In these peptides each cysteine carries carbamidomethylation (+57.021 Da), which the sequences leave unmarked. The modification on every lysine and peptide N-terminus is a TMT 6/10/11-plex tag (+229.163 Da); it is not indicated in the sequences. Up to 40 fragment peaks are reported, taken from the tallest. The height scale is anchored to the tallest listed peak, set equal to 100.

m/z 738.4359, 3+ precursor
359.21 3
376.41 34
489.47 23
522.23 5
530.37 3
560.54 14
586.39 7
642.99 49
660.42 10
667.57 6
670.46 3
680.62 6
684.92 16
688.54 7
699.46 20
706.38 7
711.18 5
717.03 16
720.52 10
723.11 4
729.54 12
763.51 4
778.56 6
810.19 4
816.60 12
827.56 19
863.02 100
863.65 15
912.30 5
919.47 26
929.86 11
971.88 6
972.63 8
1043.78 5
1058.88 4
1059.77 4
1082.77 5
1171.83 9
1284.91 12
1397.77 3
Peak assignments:
376.41: y1 +K
489.47: y2 +L
560.54: y3 +A
688.54: y4 +Q
816.60: y5 +Q
929.86: y6 +L
359.21: b1 +E
972.63: b7
1043.78: b8 +A
1171.83: b9 +Q
1284.91: b10 +I
642.99: b10^2
1397.77: b11 +L
699.46: b11^2
763.51: b12^2 +Q
827.56: b13^2 +Q
863.02: b14^2 +A
Best candidate: EITGINDAQILQQALK
Match confidence: 99%
Chemical formula: C92[13C]8H171N23[15N]2O30; Calculated monoisotopic mass: 2212.2833 Da; Protein match: Ubiquitin carboxyl-terminal hydrolase 25 (Usp25, P57080); Measured neutral mass: 2212.286 Da; Residues the ladder does not order: I2-D7

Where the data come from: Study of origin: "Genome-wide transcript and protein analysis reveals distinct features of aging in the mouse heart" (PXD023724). This sample is of Mus musculus origin. Experimental condition: strain: Diversity Outbred; material: heart; mixed in run: 10 mice of ages 6, 12 and 18 months, both sexes. Cleavage enzyme: trypsin. The peptide ions were fragmented by CID; the mass spectrometer was Orbitrap Fusion. Fragment tolerance: 0.5 m/z.